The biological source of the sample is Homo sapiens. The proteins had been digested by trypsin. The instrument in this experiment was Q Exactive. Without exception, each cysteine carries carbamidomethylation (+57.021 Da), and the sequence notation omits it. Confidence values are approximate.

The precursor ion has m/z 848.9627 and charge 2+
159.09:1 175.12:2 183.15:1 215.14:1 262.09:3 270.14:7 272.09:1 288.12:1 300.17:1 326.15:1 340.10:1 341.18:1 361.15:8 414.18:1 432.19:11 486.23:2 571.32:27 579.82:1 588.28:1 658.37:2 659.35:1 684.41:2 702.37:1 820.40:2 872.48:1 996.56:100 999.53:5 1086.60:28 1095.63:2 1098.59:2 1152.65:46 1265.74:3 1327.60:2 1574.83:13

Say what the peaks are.
175.12 y1, 996.56 y8, 1095.63 y9, 1152.65 y10, 1265.74 y11, 262.09 b2, 361.15 b3, 432.19 b4, 414.18 b4-H2O, 159.09 immonium W

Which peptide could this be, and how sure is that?
TCVAIGVPTPIINWR
Chance of being right: 99%

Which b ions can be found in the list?
b2, b3 and b4.

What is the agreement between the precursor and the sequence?
-1.3 ppm, based on a calculated m/z of 848.9638.

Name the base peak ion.
m/z 996.56 is labelled y8, which refers to the last 8 residues (PTPIINWR), charge 1+.